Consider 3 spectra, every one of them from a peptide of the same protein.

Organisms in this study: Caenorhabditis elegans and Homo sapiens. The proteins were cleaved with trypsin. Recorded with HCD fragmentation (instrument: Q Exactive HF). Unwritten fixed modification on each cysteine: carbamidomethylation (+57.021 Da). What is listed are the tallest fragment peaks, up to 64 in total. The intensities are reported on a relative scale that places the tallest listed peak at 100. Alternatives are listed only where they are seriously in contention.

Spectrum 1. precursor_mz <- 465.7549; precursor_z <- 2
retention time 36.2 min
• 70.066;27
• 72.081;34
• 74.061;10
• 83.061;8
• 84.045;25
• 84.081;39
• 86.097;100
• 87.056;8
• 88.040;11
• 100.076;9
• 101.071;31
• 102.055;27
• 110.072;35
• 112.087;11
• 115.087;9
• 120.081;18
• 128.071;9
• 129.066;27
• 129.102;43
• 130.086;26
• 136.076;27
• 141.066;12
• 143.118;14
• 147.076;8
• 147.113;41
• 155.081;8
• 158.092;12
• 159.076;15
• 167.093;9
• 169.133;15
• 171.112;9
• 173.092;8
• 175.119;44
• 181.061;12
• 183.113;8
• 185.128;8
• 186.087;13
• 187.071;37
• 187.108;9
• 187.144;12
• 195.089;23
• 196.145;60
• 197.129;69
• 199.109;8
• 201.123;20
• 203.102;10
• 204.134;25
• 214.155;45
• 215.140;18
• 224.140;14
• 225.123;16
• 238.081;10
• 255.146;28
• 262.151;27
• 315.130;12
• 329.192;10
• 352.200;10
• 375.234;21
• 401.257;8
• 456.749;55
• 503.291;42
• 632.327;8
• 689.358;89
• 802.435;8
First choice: QIGEQLSR (99%)
Peak labels: 84.045 [imm(E-H2O)]; 86.097 [imm(L/I)]; 101.071 [a1]; 102.055 [imm(E)]; 112.087 [imm(R-NH3)]; 158.092 [y1-NH3]; 175.119 [y1]; 214.155 [a2]; 224.140 [b2-H2O]; 225.123 [b2-NH3]; 262.151 [y2]; 315.130 [int(GEQ)]; 375.234 [y3]; 456.749 [p-H2O^2+]; 503.291 [y4]; 632.327 [y5]; 689.358 [y6]; 802.435 [y7]

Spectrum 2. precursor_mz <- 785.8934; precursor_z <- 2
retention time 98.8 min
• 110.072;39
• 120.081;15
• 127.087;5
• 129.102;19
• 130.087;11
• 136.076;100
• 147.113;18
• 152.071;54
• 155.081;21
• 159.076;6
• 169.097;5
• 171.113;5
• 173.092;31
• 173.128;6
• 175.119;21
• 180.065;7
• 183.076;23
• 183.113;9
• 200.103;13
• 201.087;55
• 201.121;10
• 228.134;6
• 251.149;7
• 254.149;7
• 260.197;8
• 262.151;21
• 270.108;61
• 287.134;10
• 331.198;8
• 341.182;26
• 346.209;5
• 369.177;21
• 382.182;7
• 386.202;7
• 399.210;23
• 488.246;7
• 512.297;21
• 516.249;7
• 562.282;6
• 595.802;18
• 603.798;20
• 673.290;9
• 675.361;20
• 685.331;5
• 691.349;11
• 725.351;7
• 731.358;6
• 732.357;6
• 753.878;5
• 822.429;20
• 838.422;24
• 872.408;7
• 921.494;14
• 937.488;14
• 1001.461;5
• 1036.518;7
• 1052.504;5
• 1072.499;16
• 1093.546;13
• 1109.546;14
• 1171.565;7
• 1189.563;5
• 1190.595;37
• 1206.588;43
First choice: ISAQVAEFYSEAQK (99%)
Peak labels: 120.081 [imm(F)]; 129.102 [y1-H2O]; 130.087 [y1-NH3]; 136.076 [imm(Y)]; 147.113 [y1]; 173.128 [a2]; 183.113 [b2-H2O]; 201.121 [b2]; 254.149 [b3-H2O]; 287.134 [int(SAQ)]; 346.209 [y3]; 386.202 [int(SAQV)]; 562.282 [y5]; 725.351 [y6]; 872.408 [y7]; 1001.461 [y8]; 1072.499 [y9]; 1171.565 [y10]

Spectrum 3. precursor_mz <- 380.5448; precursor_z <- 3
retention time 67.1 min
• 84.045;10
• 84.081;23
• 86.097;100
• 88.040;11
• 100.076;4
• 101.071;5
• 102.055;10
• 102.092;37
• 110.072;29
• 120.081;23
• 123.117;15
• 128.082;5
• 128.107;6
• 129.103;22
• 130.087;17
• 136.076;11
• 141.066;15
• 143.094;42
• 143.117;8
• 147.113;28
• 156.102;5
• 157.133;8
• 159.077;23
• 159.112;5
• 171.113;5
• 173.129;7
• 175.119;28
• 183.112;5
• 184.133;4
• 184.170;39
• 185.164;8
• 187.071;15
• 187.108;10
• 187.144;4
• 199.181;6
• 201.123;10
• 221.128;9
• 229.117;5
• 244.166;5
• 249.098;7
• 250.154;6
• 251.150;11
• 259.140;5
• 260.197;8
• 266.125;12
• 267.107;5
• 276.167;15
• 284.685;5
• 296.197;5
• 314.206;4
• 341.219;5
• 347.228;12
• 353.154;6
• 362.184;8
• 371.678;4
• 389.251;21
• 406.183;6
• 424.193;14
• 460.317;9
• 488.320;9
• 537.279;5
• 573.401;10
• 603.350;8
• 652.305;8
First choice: HQSALDVLTR (99%)
Peak labels: 84.045 [imm(Q-NH3)]; 86.097 [imm(L/I)]; 88.040 [imm(D)]; 101.071 [imm(Q)]; 110.072 [imm(H)]; 175.119 [y1]; 249.098 [b2-NH3]; 259.140 [y2-NH3]; 266.125 [b2]; 276.167 [y2]; 296.197 [int(VLT-H2O)]; 314.206 [int(VLT)]; 353.154 [b3]; 389.251 [y3]; 406.183 [b4-H2O]; 424.193 [b4]; 488.320 [y4]; 537.279 [b5]; 603.350 [y5]; 652.305 [b6]

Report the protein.
Apoptosis-linked gene 2-interacting protein X 1 (alx-1, P34552, Caenorhabditis elegans).

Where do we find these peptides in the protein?
HQSALDVLTR (63-72), ISAQVAEFYSEAQK (218-231), QIGEQLSR (274-281).

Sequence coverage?
32 of 882 residues (4%).